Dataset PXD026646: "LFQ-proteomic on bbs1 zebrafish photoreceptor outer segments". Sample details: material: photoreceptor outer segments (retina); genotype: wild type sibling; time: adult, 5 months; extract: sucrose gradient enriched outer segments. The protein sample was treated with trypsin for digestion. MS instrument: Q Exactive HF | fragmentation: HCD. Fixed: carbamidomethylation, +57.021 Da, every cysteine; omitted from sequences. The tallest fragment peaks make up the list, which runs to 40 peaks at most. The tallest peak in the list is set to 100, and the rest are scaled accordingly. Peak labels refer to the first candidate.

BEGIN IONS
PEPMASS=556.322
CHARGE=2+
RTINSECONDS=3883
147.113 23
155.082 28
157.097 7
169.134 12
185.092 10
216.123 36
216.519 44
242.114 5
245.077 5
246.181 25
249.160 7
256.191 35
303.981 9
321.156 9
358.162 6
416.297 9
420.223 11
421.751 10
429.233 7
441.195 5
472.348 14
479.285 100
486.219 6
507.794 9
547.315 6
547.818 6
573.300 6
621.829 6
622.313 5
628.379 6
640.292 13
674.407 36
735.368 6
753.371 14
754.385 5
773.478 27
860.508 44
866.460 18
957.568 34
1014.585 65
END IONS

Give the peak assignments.
147.113 (y1 +K), 246.181 (y2 +V), 472.348 (y4 +LI), 674.407 (y6 +SD), 773.478 (y7 +V), 860.508 (y8 +S), 957.568 (y9 +P), 479.285 (y9(2+)), 1014.585 (y10 +G), 507.794 (y10(2+)), 155.082 (b2 +PG), 640.292 (b7), 753.371 (b8 +L), 866.460 (b9 +I), 421.751 (y8-H2O(2+)), 321.156 (b4-H2O), 420.223 (b5-H2O), 735.368 (b8-H2O), 547.315 (parent-H2O(2+)), 157.097 (int(PS-CO)), 185.092 (int(PS)), 242.114 (int(GPS)), 429.233 (int(SDLI)), 486.219 (int(PSVSD)), 547.818 (parent-H2O(2+) iso1)

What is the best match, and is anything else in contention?
PGPSVSDLIVK
Probability: 99%
Lower-ranked matches: none close

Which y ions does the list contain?
y1, y2, y4, y6, y7, y8, y9 and y10.